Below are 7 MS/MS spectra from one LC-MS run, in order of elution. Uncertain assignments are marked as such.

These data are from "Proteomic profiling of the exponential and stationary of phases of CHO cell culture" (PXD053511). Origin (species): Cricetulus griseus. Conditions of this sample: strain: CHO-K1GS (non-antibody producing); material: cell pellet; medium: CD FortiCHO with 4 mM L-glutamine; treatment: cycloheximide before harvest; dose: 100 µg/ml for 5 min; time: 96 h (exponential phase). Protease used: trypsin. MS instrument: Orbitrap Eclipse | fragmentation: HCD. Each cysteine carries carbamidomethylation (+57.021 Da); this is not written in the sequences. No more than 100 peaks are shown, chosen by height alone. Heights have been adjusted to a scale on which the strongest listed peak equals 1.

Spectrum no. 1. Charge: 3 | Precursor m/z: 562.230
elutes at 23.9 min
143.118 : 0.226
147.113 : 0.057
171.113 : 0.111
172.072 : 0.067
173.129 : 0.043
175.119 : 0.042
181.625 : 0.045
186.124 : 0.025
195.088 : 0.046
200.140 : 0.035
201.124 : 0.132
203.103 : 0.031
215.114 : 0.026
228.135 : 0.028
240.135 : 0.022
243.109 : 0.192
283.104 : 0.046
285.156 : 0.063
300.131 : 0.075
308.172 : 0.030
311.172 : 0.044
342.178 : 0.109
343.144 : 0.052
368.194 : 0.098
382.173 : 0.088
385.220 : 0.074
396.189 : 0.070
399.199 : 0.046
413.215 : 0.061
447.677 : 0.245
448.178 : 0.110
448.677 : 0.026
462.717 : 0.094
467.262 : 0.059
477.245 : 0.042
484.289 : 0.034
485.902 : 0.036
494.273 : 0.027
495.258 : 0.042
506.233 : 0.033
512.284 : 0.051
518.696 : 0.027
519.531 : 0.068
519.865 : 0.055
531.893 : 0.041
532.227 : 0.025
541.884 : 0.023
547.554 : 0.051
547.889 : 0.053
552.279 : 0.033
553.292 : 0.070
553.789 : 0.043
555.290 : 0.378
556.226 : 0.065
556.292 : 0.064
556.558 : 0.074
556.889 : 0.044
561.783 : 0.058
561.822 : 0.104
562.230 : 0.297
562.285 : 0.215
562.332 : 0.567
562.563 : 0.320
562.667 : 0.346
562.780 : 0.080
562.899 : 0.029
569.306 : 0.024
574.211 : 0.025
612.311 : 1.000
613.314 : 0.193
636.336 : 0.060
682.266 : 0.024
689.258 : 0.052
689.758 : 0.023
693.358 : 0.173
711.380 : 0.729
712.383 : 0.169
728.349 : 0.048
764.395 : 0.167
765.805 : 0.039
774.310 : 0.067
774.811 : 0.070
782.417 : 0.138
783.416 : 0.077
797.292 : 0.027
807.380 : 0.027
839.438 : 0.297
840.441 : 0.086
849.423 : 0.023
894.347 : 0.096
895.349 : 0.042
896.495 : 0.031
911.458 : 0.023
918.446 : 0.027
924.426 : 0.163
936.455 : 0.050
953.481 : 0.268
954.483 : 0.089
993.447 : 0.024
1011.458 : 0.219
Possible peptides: none found
Part of the spectrum fits: ISCAGPQTYK (2+), giving y1 147.113, b2 201.124, y5 636.336, y6 693.358, y7 764.395, y8 924.426, y9 1011.458

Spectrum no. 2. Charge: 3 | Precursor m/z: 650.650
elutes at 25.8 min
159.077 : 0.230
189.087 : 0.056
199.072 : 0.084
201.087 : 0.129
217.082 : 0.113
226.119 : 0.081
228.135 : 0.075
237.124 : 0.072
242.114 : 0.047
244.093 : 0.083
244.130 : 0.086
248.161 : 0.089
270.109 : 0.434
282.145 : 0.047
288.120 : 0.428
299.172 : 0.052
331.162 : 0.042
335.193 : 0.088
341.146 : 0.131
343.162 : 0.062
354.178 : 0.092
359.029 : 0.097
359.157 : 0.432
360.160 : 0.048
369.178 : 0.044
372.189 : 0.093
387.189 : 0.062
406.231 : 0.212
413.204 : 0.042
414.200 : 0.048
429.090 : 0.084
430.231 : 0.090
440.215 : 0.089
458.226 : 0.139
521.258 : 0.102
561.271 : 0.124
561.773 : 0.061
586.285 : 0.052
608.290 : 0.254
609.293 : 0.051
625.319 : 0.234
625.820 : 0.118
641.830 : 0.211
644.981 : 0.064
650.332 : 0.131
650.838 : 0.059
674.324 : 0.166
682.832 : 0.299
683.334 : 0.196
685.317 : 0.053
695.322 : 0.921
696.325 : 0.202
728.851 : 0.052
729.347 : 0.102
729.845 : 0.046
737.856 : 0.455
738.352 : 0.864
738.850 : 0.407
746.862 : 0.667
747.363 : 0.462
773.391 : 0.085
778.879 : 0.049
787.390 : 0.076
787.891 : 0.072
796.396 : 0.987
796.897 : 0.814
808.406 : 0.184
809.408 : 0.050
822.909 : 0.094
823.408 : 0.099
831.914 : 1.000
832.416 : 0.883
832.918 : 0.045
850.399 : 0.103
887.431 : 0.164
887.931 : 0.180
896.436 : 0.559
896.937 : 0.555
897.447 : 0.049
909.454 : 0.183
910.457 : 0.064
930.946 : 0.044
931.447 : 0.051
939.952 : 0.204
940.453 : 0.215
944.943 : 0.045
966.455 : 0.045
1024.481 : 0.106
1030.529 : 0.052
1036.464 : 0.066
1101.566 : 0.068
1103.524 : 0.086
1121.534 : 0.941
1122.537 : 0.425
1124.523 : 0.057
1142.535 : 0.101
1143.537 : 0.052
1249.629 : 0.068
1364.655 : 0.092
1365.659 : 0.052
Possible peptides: unidentified

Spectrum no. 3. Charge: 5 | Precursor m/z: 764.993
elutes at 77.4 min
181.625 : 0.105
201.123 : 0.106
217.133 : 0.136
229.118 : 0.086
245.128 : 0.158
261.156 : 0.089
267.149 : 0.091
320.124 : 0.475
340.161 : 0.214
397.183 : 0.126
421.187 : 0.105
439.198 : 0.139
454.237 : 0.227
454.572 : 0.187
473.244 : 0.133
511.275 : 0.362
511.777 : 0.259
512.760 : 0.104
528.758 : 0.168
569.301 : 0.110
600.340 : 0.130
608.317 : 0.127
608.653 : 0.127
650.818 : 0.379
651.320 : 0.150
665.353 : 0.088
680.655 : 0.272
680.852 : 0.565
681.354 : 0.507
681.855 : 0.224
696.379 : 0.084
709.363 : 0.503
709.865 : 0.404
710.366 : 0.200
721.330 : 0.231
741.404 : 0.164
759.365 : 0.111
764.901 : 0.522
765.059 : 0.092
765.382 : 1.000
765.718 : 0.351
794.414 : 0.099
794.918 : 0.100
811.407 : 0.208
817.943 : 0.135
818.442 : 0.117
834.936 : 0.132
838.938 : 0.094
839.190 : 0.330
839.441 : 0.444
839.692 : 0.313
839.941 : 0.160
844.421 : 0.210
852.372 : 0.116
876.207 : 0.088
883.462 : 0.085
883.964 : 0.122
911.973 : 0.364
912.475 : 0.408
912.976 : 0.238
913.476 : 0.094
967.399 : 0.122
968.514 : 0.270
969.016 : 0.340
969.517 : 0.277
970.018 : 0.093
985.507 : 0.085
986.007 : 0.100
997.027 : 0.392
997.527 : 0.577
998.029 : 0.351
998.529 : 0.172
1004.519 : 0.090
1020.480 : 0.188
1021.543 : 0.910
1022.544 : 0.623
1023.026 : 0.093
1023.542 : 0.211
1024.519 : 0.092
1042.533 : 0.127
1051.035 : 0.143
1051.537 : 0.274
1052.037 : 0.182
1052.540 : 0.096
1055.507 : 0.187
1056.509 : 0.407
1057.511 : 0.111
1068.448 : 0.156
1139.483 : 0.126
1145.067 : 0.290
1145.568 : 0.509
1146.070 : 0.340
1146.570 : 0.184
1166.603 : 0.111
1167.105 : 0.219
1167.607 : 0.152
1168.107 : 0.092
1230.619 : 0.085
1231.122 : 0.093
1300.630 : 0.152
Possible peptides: no reliable match

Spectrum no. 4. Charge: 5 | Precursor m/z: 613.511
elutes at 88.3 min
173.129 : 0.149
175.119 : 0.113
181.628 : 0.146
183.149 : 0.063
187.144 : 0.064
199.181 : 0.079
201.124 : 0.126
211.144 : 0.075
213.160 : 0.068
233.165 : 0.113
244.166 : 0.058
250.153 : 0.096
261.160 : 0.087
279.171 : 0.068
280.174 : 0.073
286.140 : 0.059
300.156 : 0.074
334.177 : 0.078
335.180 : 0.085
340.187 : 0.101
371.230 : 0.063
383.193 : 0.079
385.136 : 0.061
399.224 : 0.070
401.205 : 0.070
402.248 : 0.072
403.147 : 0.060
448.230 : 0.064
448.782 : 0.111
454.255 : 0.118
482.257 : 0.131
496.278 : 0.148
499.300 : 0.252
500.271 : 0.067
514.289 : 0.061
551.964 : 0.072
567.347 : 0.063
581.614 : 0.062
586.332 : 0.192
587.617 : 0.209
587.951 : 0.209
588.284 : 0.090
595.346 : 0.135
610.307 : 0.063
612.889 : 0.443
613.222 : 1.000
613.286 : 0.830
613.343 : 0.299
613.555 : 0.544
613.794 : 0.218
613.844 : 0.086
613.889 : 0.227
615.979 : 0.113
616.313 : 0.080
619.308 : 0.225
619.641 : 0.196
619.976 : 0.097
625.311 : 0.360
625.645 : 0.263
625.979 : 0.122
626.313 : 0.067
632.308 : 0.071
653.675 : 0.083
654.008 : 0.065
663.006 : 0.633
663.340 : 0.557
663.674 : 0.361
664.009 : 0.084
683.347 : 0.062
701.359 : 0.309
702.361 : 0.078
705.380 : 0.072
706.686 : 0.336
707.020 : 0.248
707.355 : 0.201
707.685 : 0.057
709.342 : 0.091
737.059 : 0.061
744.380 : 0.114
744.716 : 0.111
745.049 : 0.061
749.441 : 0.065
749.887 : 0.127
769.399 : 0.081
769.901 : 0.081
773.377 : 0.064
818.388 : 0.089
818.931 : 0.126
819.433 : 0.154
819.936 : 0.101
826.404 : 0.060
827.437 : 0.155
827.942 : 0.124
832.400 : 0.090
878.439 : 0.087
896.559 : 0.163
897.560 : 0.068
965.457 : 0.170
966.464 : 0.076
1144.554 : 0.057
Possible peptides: no peptide assigned

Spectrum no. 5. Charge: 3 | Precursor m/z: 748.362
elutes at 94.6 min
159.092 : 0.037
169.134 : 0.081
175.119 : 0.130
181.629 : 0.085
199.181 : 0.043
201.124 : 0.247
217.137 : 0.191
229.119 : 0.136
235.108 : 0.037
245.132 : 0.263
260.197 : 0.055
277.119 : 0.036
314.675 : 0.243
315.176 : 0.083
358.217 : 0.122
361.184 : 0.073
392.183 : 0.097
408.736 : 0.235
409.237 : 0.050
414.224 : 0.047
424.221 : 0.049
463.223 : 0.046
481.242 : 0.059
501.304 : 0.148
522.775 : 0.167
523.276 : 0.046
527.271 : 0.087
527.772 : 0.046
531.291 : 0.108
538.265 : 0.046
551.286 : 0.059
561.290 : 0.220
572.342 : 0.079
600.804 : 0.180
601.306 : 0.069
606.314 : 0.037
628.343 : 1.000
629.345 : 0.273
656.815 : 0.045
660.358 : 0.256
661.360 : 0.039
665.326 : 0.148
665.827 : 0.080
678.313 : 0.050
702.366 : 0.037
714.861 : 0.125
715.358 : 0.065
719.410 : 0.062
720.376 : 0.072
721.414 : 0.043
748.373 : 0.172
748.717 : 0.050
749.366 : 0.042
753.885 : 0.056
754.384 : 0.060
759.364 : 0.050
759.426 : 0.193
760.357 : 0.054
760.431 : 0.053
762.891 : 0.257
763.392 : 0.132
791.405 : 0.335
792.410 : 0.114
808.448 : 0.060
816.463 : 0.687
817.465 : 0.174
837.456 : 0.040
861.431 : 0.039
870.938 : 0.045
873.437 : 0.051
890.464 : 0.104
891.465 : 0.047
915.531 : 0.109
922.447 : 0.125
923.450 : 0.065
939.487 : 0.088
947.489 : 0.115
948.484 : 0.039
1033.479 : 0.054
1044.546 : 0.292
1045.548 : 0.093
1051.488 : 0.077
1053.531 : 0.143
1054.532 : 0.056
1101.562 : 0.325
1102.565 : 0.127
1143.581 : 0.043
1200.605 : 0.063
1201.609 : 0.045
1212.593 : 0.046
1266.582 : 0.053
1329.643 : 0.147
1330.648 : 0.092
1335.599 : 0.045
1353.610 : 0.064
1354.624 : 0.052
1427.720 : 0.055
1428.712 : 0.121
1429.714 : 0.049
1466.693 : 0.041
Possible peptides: unidentified
Part of the spectrum fits: IMLFTGGPPTQGPGMVVGDELK (3+), giving b2 245.132, y2 260.197, b3 358.217, y5 561.290, y6 660.358, b7 720.376, y7 759.426, y8 890.464, y9 947.489, y10 1044.546, y11 1101.562, b11 1143.581, b12 1200.605, y14 1427.720

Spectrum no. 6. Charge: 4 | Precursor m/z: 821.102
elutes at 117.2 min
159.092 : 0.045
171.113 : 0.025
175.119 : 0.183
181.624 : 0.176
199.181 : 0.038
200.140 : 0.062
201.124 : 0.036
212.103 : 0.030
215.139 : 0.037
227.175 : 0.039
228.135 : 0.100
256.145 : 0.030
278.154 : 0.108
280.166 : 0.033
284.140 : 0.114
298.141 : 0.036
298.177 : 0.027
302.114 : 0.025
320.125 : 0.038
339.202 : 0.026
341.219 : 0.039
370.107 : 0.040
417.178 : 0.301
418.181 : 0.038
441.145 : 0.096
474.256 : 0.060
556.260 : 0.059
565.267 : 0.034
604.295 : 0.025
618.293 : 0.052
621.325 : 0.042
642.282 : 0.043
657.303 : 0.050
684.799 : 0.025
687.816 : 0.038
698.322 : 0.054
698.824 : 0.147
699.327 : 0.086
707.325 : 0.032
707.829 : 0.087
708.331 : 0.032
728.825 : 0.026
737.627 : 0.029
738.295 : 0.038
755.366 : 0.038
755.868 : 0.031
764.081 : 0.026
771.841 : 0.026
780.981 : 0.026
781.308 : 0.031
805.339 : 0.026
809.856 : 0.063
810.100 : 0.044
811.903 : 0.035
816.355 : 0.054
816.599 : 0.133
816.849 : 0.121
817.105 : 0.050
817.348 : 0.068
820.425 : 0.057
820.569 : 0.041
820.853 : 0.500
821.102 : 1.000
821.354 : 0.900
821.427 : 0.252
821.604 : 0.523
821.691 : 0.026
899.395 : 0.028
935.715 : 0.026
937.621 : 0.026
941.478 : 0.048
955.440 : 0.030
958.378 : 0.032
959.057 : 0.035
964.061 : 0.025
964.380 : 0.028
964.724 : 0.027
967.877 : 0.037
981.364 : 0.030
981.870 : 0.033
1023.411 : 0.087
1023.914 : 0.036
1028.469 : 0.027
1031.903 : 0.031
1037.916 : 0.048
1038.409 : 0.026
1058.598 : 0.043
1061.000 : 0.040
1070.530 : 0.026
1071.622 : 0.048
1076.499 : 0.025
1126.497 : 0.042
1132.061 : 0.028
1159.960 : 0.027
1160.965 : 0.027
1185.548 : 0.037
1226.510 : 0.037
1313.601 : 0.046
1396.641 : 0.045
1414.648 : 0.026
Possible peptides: no confident match

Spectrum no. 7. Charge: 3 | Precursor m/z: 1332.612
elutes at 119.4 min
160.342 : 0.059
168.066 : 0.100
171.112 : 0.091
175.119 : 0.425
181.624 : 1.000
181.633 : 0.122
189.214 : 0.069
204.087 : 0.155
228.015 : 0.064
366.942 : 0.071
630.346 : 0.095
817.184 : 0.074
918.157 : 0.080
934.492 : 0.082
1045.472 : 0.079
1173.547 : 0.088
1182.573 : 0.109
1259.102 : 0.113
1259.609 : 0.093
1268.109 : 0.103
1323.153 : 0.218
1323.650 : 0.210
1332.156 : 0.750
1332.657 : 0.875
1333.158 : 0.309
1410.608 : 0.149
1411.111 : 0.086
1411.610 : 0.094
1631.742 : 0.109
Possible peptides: not identified